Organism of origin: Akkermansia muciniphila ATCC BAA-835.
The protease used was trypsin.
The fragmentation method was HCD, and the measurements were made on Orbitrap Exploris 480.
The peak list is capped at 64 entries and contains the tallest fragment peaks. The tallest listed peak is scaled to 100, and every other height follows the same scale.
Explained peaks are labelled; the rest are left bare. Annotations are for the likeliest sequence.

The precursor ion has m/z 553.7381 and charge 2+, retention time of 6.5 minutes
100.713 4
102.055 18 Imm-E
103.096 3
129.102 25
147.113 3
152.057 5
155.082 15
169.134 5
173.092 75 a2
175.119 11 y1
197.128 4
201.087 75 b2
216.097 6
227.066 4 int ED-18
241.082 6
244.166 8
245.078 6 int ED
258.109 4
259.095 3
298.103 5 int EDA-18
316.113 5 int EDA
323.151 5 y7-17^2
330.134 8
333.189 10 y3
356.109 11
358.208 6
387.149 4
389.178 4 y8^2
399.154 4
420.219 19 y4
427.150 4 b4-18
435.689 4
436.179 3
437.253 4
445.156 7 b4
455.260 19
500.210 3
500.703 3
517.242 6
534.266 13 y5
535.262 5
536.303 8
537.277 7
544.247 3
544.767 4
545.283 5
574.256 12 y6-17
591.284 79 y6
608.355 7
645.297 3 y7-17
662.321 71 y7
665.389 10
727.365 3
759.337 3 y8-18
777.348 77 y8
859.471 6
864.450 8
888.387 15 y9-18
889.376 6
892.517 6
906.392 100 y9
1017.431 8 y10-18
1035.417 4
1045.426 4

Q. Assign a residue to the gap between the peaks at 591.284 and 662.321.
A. That is a gap of 71.037, so it matches alanine (A) (residue mass 71.037).

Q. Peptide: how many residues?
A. 11 residues.

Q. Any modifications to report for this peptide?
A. None to report.

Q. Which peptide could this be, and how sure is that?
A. AEEDAGNSGTR (0.99)

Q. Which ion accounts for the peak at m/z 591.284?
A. The m/z 591.284 peak is y6, meaning the last 6 residues (GNSGTR), charge 1+.

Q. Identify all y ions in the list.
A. y1, y3, y4, y5, y6, y7, y8 and y9.